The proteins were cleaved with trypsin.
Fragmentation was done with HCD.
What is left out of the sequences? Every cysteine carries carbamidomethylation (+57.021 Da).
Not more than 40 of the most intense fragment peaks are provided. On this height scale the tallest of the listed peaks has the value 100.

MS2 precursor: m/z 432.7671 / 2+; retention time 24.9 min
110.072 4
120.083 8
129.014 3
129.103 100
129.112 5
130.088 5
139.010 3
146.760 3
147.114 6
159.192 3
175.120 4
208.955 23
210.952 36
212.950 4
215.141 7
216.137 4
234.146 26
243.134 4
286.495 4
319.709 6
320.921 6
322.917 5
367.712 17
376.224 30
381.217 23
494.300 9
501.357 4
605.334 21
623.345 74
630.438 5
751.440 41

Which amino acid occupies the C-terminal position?
The residue is lysine (K).

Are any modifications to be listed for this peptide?
No.

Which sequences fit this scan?
IKELFSK (near certain)

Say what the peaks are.
147.114 y1, 234.146 y2, 381.217 y3, 494.300 y4, 623.345 y5, 751.440 y6, 376.224 y6++, 129.103 y1-H2O, 130.088 y1-NH3, 216.137 y2-H2O, 605.334 y5-H2O, 367.712 y6-NH3++, 215.141 int(EL-CO), 243.134 int(EL), 120.083 imm. F

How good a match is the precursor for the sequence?
Referenced to the computed m/z of 432.7631, the error is +9.2 ppm.

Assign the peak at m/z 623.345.
The peak at m/z 623.345 is assigned to y5, which represents the last 5 residues (ELFSK), charge 1+.

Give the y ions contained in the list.
y1, y2, y3, y4, y5 and y6.